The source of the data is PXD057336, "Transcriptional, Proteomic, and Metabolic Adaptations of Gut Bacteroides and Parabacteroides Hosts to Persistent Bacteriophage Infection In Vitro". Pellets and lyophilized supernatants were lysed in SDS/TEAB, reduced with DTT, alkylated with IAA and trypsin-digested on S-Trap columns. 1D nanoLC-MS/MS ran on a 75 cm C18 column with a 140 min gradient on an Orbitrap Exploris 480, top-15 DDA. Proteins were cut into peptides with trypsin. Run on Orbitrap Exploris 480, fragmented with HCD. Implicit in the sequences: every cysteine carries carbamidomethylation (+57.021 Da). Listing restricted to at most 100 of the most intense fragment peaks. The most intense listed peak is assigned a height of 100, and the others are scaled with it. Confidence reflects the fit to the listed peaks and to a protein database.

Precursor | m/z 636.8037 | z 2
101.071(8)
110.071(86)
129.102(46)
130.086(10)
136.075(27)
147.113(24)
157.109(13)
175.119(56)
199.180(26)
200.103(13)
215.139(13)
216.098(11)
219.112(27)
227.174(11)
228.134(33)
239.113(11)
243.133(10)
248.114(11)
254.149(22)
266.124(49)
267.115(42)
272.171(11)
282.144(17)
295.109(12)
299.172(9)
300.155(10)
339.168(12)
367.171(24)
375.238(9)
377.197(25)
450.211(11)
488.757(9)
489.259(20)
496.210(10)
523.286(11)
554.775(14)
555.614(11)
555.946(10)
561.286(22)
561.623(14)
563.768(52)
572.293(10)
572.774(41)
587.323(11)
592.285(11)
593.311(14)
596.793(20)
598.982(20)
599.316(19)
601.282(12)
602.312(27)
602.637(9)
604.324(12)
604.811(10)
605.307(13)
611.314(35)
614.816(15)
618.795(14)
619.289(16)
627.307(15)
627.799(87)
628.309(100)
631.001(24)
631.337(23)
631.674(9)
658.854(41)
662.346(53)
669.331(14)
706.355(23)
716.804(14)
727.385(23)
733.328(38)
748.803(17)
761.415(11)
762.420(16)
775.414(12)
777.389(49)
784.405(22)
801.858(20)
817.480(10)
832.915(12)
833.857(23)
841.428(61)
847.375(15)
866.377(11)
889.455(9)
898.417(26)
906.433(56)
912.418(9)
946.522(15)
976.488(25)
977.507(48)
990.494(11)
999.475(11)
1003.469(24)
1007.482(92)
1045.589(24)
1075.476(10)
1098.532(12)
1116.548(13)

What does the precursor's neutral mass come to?
1271.593 Da, which is the difference m/z − 1.00728 multiplied by 2.

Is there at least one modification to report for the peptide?
No.

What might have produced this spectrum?
AGHTEATIDMAR
Posterior probability: 99%

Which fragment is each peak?
1007.48  y9+
627.80  precursor-H2O++
110.07  immonium H
175.12  y1+
906.43  y8+
563.77  y10-H2O++
266.12  b3+
777.39  y7+
572.77  y10++
377.20  y3+
367.17  b4+
706.36  y6+
157.11  y1-H2O+
605.31  y5+
601.28  y11++
248.11  b3-H2O+
592.29  y11-H2O++
496.21  b5+
101.07  a2+
Another precursor seems to contribute: QAVENPADGAM[+15.9949]R/2 at m/z 637.79, with b2+ 200.10, b3+ 299.17, y4+ 450.21, y7+ 733.33, y8+ 847.38, y10+ 1075.48